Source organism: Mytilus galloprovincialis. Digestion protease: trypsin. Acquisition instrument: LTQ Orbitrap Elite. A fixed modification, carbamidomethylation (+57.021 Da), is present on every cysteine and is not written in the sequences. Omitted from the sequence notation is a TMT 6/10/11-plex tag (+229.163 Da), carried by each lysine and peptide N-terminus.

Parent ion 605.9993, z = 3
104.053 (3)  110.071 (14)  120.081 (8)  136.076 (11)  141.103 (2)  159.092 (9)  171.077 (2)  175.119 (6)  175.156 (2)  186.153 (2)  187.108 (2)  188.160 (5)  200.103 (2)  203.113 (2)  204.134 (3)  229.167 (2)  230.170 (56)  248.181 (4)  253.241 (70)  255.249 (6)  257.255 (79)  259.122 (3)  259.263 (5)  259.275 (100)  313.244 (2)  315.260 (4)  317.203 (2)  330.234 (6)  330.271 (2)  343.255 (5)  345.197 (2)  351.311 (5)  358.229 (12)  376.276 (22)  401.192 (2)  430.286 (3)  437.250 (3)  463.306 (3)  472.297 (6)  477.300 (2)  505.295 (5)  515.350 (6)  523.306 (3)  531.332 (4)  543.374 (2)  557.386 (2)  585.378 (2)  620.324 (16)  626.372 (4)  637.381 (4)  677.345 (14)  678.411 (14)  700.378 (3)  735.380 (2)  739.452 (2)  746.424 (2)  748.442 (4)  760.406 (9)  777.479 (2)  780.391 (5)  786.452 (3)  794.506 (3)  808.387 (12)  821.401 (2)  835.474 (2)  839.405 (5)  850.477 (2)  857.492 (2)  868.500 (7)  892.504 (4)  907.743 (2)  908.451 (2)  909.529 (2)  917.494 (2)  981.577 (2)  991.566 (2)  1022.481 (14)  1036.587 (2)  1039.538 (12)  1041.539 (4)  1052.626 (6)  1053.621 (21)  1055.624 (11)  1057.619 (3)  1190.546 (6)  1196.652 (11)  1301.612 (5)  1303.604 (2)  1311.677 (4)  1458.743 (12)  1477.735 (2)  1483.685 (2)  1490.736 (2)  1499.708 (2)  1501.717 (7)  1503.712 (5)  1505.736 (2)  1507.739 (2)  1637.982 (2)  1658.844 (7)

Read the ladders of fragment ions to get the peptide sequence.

The precursor at m/z 605.9993, charge 3+, has a neutral mass of 1814.976 Da.

y series from the C-terminal end, starting value H2O + H+ (19.018):
y1 376.276: +357.258 = K(+229.16)
y? 794.506: +418.230 = a gap of unknown composition
y? 909.529: +115.023 = D
y? 1196.652: +287.123 = perhaps M + R, or T + W (order unknown)
y? 1311.677: +115.025 = a gap consistent with D
y? 1458.743: +147.066 = F
The whole peptide (MH+) lies 357.24 above the last y ion, matching Q with the terminal +229.16

b series, read from the N-terminus, starting from a proton (1.007):
b1 358.229: +357.222 = Q with the terminal +229.16
b2 505.295: +147.066 = F
b3 620.324: +115.029 = a gap consistent with D
b4 677.345: +57.021 = G
b5 808.387: +131.042 = M
b7 1022.481: +214.094 = perhaps D + V (order unknown)

Across the two ladders, b 808.387 to the complement of y 909.529: 99.07 = V

These singly charged ions give only part of the sequence: QF{115.029}GMVD{418.230}K.

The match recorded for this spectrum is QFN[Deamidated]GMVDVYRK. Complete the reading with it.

N[Deamidated] accounts for the 115.029 gap (calc. 115.027).
VYR accounts for the 418.230 gap (calc. 418.233).
The whole peptide comes to 1814.975 Da, against 1814.976 measured.

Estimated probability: 99%
Marked peaks: 104.053 [immonium M], 120.081 [immonium F], 136.076 [immonium Y], 230.170 [whole tag], 330.234 [a1], 358.229 [b1], 376.276 [y1], 477.300 [a2], 505.295 [b2], 515.350 [y2-NH3], 620.324 [b3], 677.345 [b4], 678.411 [y3-NH3], 777.479 [y4-NH3], 780.391 [a5], 794.506 [y4], 808.387 [b5], 892.504 [y5-NH3], 909.529 [y5], 991.566 [y6-NH3], 1022.481 [b7], 1196.652 [y8], 1311.677 [y9], 1458.743 [y10]